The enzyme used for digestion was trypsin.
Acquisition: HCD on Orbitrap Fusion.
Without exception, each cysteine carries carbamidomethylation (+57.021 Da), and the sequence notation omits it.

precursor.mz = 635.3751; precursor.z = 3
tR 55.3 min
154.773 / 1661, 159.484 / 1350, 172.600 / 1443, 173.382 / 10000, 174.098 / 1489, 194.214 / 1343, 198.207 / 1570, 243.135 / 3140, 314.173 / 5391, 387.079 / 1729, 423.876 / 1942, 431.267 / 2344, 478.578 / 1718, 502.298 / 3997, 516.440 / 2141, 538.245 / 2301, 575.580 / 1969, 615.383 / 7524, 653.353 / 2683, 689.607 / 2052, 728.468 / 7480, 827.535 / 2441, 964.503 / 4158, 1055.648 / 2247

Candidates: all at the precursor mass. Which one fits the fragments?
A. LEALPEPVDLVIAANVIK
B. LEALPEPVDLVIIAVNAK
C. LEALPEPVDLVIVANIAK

B

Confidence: 0.99
What each peak is:
y6 615.383
y7 728.468
b3 314.173
b9 964.503
y5 502.298
b2 243.135
b6 653.353
y8 827.535
y4 431.267
y10 1055.648